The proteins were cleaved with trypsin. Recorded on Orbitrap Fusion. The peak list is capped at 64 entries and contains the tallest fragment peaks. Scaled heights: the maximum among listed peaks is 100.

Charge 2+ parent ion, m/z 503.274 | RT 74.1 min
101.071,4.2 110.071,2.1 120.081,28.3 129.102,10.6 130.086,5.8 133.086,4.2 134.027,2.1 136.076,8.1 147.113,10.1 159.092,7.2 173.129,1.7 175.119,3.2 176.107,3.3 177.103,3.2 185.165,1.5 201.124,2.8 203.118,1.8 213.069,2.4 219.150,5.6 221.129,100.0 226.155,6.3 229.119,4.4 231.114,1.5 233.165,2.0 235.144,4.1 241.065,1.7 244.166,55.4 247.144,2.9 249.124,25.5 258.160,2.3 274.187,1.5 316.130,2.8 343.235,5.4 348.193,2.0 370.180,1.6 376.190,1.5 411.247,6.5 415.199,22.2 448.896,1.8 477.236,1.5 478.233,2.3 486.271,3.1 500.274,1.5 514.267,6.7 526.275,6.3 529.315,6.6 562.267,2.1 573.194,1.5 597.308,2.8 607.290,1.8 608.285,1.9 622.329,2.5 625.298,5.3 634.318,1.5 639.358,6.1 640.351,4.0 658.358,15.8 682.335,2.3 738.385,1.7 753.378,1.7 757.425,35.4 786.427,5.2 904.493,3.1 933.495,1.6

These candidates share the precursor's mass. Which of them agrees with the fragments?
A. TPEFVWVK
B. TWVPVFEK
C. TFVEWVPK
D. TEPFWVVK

Candidate C, TFVEWVPK.

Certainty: confident
Peak labels:
* 221.129 = a_2
* 244.166 = y_2
* 757.425 = y_6
* 120.081 = F immonium
* 249.124 = b_2
* 415.199 = internal VEW
* 658.358 = y_5
* 129.102 = y_1-H2O
* 147.113 = y_1
* 159.092 = W immonium
* 514.267 = internal VEWV
* 529.315 = y_4
* 226.155 = y_2-H2O
* 130.086 = y_1-NH3
* 219.150 = internal FV-CO
* 343.235 = y_3
* 229.119 = internal VE
* 640.351 = y_5-H2O
* 904.493 = y_7
* 247.144 = internal FV
* 316.130 = internal EW
* 201.124 = internal VE-CO
* 562.267 = internal FVEW
* 348.193 = b_3
* 376.190 = internal FVE
* 231.114 = b_2-H2O
* 477.236 = b_4